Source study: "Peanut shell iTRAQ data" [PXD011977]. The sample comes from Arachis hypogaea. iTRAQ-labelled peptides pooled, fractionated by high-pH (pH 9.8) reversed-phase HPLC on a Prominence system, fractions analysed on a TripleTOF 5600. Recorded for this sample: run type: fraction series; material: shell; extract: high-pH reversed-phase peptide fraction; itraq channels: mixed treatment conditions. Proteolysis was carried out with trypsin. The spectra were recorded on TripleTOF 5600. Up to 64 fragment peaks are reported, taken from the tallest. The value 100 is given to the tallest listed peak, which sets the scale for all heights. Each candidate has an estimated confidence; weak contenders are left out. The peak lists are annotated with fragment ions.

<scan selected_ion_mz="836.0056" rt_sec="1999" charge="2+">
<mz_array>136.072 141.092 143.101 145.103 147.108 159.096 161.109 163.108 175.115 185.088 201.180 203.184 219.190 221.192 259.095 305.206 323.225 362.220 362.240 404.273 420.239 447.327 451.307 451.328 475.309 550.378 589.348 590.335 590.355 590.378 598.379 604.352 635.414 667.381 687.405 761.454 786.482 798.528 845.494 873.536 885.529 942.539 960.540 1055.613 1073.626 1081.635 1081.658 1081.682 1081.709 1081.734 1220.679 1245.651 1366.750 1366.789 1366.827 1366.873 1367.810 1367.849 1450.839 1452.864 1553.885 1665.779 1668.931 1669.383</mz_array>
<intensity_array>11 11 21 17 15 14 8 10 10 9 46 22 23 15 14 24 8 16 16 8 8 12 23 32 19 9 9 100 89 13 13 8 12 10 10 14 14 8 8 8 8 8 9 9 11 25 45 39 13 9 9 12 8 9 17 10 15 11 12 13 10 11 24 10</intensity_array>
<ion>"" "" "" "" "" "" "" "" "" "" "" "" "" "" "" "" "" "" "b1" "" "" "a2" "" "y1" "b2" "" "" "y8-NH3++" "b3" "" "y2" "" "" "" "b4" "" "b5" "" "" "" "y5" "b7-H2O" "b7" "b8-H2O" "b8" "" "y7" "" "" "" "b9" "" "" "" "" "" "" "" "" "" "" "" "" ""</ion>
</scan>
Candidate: (itraq8)-GLDPVSSIFK(itraq8)
How sure: 0.99
Formula: C63[13C]14H127N17[15N]2O21 | Theoretical neutral mass: 1669.9864 Da | Error: +6.1 ppm | Intensity explained: 37% | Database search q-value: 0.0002 | Neutral mass: 1669.997 Da